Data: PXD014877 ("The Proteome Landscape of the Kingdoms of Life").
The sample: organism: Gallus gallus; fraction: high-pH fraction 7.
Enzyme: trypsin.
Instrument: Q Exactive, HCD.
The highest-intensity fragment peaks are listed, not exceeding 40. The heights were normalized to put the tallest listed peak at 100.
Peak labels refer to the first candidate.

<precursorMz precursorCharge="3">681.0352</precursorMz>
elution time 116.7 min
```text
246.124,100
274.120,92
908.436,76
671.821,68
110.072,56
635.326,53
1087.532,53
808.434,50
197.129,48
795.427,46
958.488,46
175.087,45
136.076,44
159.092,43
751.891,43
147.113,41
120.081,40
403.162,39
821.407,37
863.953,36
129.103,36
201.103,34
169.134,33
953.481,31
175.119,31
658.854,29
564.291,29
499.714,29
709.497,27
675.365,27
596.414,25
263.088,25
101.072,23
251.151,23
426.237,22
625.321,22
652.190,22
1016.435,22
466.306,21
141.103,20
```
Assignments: 110.072 immonium H, 808.434 y14++, 197.129 b2+, 751.891 y13++, 147.113 y1+, 863.953 y15-NH3++, 129.103 y1-H2O+, 169.134 a2+, 953.481 y8+, 658.854 y11++, 675.365 prec-NH3+++, 101.072 immonium Q, 426.237 b4+
Match: [+26.0157]-LGTQLADLHLHNQQLGEK, 35% / something unlisted, 65%
Observed mass: 2040.084 Da